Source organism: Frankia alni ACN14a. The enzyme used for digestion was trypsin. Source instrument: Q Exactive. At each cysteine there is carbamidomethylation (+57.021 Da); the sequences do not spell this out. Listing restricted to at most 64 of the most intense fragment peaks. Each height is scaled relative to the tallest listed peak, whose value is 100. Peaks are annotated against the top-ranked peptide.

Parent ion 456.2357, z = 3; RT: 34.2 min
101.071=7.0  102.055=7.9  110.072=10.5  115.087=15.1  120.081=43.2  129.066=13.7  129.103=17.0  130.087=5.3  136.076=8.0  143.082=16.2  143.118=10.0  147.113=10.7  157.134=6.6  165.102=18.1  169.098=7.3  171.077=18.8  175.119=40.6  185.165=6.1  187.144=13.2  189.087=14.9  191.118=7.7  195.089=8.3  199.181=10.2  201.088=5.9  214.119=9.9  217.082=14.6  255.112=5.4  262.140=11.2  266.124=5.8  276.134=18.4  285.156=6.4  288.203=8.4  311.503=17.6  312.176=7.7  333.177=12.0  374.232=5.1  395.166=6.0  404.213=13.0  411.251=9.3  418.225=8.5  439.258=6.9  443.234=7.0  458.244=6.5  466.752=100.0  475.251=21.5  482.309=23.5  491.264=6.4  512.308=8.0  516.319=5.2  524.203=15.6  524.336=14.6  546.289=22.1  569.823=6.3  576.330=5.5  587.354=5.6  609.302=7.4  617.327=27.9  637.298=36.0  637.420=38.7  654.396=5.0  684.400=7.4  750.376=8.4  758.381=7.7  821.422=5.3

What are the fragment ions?
147.113	y1+
262.140	y2+
333.177	y3+
404.213	y4+
475.251	y5+
546.289	y6+
617.327	y7+
195.089	b2+
266.124	b3+
395.166	b4+
524.203	b5+
637.298	b6+
750.376	b7+
821.422	b8+
129.103	y1-H2O+
130.087	y1-NH3+
609.302	a6+
214.119	internal AAA
285.156	internal AAAA
102.055	imm E
110.072	imm H

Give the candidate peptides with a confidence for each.
* GHAEELLAAAAADK: 99%

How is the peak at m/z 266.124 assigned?
m/z 266.124 is assigned as b3+, that is, the first 3 residues (GHA), charge 1+.

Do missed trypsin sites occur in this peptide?
There are none.

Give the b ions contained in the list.
b2, b3, b4, b5, b6, b7 and b8.